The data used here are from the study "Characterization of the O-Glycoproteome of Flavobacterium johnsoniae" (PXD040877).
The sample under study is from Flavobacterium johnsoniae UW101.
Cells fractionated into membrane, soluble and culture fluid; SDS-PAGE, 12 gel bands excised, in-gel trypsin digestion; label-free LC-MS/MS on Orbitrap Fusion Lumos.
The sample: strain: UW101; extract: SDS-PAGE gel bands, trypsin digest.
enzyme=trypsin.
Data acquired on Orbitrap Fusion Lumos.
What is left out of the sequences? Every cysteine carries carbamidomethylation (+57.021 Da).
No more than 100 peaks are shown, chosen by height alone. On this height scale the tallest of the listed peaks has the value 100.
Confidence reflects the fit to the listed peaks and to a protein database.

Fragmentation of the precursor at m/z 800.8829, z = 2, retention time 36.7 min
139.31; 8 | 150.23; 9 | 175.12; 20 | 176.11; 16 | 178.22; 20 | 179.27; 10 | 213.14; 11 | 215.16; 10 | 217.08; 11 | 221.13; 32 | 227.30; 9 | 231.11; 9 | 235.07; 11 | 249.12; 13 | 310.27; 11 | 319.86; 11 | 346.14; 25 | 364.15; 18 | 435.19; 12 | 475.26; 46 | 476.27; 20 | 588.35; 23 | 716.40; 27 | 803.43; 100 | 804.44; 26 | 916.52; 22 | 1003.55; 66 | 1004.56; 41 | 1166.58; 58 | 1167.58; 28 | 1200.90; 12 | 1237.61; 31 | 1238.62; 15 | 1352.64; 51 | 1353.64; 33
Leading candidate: FTDAM[Dioxidation]SLSQIGGSVR
Confidence: 90%
Elemental formula: C66H109N19O25S
Precursor error: -3.1 ppm
Matched intensity: 85%
From protein: Dihydrolipoamide acetyltransferase component of pyruvate dehydrogenase complex (Fjoh_1552, A5FJN7)
Protein positions: 428-442
Precursor neutral mass: 1599.751 Da
Order not fixed by the main ion series: F1-T2, G11-V14
Fragment ions: y1 = 175.12; int. TD = 217.08; a2 = 221.13; b2-18 = 231.11; int. AM[Dioxidation] = 235.07; b2 = 249.12; b3-18 = 346.14; b3 = 364.15; b4 = 435.19; y5 = 475.26; y5 iso1 = 476.27; y6 = 588.35; y7 = 716.40; y8 = 803.43; y8 iso1 = 804.44; y9 = 916.52; y10 = 1003.55; y10 iso1 = 1004.56; y11 = 1166.58; y11 iso1 = 1167.58; y12 = 1237.61; y12 iso1 = 1238.62; y13 = 1352.64; y13 iso1 = 1353.64